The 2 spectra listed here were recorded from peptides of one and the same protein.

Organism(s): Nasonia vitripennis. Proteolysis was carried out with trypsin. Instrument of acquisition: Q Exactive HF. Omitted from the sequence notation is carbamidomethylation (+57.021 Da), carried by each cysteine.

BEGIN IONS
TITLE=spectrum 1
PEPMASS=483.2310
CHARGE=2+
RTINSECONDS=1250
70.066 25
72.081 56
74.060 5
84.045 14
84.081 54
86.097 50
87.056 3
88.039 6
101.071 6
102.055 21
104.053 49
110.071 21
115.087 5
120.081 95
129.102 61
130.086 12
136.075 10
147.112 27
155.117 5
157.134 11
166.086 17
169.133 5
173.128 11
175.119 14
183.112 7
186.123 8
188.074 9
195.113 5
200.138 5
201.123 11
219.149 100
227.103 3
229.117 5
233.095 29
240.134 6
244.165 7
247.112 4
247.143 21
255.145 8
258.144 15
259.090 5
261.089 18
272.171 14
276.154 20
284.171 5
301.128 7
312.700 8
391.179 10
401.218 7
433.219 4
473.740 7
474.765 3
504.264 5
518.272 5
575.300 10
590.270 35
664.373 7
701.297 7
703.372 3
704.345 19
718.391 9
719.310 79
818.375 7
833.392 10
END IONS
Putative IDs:
  FVEGTCPR (99%)
What each peak is:
  70.07 immonium P
  72.08 immonium V
  74.06 immonium T
  84.05 immonium E-H2O
  102.06 immonium E
  120.08 immonium F
  175.12 y1
  201.12 int(VE-CO)
  219.15 a2
  229.12 int(VE)
  247.14 b2
  255.15 y2-NH3
  272.17 y2
  590.27 y5
  701.30 y6-H2O
  719.31 y6
  818.38 y7

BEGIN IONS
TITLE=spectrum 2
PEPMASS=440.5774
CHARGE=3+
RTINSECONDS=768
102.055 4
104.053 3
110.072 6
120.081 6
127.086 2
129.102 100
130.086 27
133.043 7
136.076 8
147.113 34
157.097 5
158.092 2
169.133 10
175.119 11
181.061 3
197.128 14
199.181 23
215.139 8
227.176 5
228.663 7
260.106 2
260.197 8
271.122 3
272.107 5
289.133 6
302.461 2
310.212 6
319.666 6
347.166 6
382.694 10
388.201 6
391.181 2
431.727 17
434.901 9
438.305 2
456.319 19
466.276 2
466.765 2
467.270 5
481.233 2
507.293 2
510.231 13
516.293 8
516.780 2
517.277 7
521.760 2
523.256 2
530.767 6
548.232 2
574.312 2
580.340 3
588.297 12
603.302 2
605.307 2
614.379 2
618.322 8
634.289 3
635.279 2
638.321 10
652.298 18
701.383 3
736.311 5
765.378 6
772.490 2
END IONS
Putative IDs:
  CKVCSTKPVIK (99%)
What each peak is:
  129.10 y1-H2O
  130.09 y1-NH3
  133.04 a1
  147.11 y1
  228.66 y4++
  260.20 y2
  271.12 b2-H2O
  272.11 b2-NH3
  289.13 b2
  310.21 int(PVI)
  388.20 b3
  434.90 p-NH3+++
  438.31 y4-H2O
  456.32 y4
  466.77 y8++
  481.23 b8++
  507.29 y9-H2O++
  521.76 b9-H2O++
  530.77 b9++
  548.23 b4
  580.34 y10++
  736.31 b6
  772.49 y7

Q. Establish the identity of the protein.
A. Methionine--tRNA ligase, cytoplasmic (100118578, A0A7M7LKN2).

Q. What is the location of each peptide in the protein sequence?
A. FVEGTCPR (399-406), CKVCSTKPVIK (434-444).

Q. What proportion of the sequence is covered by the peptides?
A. Of the 968 residues in the protein, the peptides cover 19, or 2%.